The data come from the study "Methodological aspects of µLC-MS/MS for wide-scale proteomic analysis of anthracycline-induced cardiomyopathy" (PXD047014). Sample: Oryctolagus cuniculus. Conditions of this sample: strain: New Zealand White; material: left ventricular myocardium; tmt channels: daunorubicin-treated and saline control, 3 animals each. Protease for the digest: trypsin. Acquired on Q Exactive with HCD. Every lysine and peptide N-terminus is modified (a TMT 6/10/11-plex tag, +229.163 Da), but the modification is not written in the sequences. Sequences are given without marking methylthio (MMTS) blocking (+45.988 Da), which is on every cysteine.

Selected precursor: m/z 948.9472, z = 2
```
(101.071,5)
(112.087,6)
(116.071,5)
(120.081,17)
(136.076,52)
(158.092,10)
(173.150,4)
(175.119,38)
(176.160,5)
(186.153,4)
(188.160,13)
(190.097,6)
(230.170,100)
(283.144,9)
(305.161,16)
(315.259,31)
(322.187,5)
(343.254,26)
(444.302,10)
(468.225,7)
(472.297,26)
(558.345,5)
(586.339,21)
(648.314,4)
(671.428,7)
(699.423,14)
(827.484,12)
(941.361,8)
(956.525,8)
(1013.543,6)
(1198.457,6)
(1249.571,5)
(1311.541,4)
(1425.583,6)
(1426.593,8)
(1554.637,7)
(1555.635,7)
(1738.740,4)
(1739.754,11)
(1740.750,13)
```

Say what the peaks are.
175.119: y1 +R | 322.187: y2 +F | 648.314: y4 +YY | 941.361: y7 +GCS | 1198.457: y9 +QE | 1311.541: y10 +L | 1554.637: y12 +DQ | 343.254: b1 +I | 586.339: b3 +DQ | 699.423: b4 +L | 827.484: b5 +Q | 956.525: b6 +E | 1013.543: b7 +G | 1249.571: b9 +CS | 158.092: y1-17 | 305.161: y2-17 | 468.225: y3-17 | 315.259: a1 | 558.345: a3 | 671.428: a4 | 101.071: imm Q | 112.087: imm R-17 | 120.081: imm F | 136.076: imm Y | 230.170: cleaved tag | 1555.635: y12 M+1

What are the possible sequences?
IDQLQEGCSYYFR
Chance of being right: 0.99

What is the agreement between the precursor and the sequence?
Theory gives m/z 948.9447; the error is then +2.6 ppm.

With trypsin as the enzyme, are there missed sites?
No missed sites.